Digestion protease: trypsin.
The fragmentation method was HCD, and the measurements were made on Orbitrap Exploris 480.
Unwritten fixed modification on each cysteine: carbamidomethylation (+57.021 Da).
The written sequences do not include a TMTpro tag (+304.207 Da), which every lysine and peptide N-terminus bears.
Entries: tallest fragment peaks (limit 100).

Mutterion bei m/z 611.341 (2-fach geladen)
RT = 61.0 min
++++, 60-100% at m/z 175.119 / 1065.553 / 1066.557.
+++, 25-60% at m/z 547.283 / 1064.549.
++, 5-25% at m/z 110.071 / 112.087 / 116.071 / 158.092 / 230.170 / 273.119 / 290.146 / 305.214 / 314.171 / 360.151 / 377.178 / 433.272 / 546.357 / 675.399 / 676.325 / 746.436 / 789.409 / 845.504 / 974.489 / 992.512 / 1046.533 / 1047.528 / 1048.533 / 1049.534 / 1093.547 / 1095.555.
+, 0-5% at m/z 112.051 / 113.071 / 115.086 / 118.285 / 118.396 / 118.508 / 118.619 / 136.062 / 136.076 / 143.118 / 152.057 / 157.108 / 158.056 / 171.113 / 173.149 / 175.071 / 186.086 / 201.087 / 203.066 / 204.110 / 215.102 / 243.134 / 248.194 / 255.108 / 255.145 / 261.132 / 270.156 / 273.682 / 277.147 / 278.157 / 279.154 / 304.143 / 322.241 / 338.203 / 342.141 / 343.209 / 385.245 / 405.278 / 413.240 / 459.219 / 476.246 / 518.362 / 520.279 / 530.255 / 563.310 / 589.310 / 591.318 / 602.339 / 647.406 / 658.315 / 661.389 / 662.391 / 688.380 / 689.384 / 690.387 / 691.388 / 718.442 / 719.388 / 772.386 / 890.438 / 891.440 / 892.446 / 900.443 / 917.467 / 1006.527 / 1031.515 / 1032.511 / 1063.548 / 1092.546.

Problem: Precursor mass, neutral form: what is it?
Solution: Result 1220.667 Da; calc: (m/z − 1.00728) × 2.

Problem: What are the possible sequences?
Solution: QLEAVSDR [99%]

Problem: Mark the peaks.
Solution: y1 = 175.119, y5 = 547.283, b3 = 675.399, b4 = 746.436, b1 = 433.272, y1-NH3 = 158.092, b2 = 546.357, y3-NH3 = 360.151, y7 = 789.409, R-NH3 immonium = 112.087, int. LEA = 314.171, y2-NH3 = 273.119, y3 = 377.178, intact tag = 305.214, y6 = 676.325, y2 = 290.146, b5 = 845.504, a1 = 405.278, y4 = 476.246, a4 = 718.442, a2 = 518.362, y1-H2O = 157.108, y5-NH3 = 530.255, y4-NH3 = 459.219, a3 = 647.406, int. LEAV = 413.240, y6-H2O = 658.315, y7-NH3 = 772.386, parent-H2O 2+ = 602.339